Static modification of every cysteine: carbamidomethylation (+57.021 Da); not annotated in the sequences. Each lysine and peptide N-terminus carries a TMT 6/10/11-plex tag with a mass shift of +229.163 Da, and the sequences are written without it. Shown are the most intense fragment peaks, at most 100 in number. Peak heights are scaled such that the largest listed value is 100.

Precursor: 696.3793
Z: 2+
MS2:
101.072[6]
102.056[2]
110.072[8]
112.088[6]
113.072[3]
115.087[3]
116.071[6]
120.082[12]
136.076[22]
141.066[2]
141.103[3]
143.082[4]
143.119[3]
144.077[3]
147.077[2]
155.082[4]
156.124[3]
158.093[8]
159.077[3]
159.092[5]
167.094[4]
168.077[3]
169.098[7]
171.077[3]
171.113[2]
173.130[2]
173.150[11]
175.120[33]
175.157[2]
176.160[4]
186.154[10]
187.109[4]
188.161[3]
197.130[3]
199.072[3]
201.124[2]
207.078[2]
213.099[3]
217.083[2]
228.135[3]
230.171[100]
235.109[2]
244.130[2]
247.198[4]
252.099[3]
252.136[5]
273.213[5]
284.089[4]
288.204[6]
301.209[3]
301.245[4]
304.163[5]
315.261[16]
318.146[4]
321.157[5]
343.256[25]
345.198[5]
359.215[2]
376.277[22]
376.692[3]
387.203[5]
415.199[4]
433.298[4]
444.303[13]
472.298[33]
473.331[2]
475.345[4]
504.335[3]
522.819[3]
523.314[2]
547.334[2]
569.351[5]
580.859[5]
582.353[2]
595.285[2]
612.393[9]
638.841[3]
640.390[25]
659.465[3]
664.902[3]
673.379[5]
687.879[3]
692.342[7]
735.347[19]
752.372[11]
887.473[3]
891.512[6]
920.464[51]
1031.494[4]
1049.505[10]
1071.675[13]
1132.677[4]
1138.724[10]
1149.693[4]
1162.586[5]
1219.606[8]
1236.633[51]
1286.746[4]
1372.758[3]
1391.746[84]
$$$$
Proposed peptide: LEPAPPGYYR [near certain, 99%]
Mods: only the fixed ones; Molecular formula: C63[13C]4H99N14[15N]O17; Calculated mass: 1390.7448 Da; Mass error: -0.5 ppm; Intensity explained: 57%; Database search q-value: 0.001; Precursor neutral mass: 1390.744 Da
Fragment ions:
m/z 102.056: imm E
m/z 112.088: imm R-NH3
m/z 136.076: imm Y
m/z 158.093: y1-NH3+
m/z 175.120: y1+
m/z 230.171: tag ion
m/z 252.136: internal-PPG
m/z 315.261: a1+
m/z 318.146: internal-PGY
m/z 321.157: y2-NH3+
m/z 343.256: b1+
m/z 376.692: y6++
m/z 415.199: internal-PPGY
m/z 444.303: a2+
m/z 472.298: b2+
m/z 569.351: b3+
m/z 612.393: a4+
m/z 640.390: b4+
m/z 687.879: precursor-NH3++
m/z 735.347: y6-NH3+
m/z 752.372: y6+
m/z 891.512: b7+
m/z 920.464: y8+
m/z 1031.494: y9-H2O+
m/z 1049.505: y9+
m/z 1391.746: precursor+

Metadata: This sample is of Cupriavidus necator H16 origin. Proteolysis was carried out with trypsin. Tandem mass spectra were obtained on Q Exactive. Note that fragments of known charge are reported as if singly charged.